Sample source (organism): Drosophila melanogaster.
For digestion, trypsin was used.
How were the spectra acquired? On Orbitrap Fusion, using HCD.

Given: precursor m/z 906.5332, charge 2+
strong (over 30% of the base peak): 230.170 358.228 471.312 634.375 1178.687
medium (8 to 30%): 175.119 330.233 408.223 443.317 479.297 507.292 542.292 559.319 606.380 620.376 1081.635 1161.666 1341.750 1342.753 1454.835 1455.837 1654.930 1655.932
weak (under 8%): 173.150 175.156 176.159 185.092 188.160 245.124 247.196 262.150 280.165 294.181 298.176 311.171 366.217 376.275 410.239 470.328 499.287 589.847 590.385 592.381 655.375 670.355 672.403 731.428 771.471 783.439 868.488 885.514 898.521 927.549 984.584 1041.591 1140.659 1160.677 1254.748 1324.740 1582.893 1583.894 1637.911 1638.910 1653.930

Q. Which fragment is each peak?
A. y1 175.119; y2 262.150; y5 559.319; y6 672.403; y7 771.471; y8 885.514; y9 984.584; y10 1081.635; y11 1178.687; y11^2+ 589.847; y12 1341.750; y13 1454.835; b1 358.228; b2 471.312; b3 634.375; b4 731.428; b6 927.549; b7 1041.591; b8 1140.659; y2-NH3 245.124; y5-NH3 542.292; y6-NH3 655.375; y8-NH3 868.488; y11-H2O 1160.677; y11-NH3 1161.666; a1 330.233; a2 443.317; a3 606.380; internal PS 185.092; internal LPS-H2O 280.165; internal PPV 294.181; internal LPS 298.176; internal PVN 311.171; internal PPVN 408.223; internal PVNV 410.239; internal PPVNV 507.292; internal PPVNVL 620.376; whole tag 230.170; y12 iso1 1342.753; y13 iso1 1455.837

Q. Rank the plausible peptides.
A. [+229.1629]-QIYPPVNVLPSLSR
Estimated confidence: very high